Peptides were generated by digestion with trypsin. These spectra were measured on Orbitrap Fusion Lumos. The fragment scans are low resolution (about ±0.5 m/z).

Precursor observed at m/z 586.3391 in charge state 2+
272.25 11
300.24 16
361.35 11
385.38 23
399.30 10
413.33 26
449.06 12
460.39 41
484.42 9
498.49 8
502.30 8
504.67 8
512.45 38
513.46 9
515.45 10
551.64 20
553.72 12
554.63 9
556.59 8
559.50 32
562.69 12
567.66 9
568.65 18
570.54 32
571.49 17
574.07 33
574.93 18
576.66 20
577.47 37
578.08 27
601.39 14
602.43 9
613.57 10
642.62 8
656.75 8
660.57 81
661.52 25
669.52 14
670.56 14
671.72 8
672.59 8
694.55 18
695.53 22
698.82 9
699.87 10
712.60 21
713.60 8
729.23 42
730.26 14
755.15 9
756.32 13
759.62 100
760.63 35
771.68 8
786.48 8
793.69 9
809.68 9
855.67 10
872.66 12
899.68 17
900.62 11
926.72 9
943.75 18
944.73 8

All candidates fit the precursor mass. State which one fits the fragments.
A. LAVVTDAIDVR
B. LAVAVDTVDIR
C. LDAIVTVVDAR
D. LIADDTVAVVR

Best fit: C
b and y ion matches: 3 for A, 2 for B, 13 for C and 3 for D.

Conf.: firm
Assignments: 272.25: a3+, 300.24: b3+, 361.35: y3+, 385.38: a4+, 413.33: b4+, 460.39: y4+, 512.45: b5+, 513.46: b5+ iso1, 559.50: y5+, 577.47: p-H2O++, 613.57: b6+, 642.62: y6-H2O+, 660.57: y6+, 661.52: y6+ iso1, 694.55: b7-H2O+, 712.60: b7+, 713.60: b7+ iso1, 759.62: y7+, 760.63: y7+ iso1, 793.69: b8-H2O+, 855.67: y8-NH3+, 872.66: y8+, 926.72: b9+, 943.75: y9+, 944.73: y9+ iso1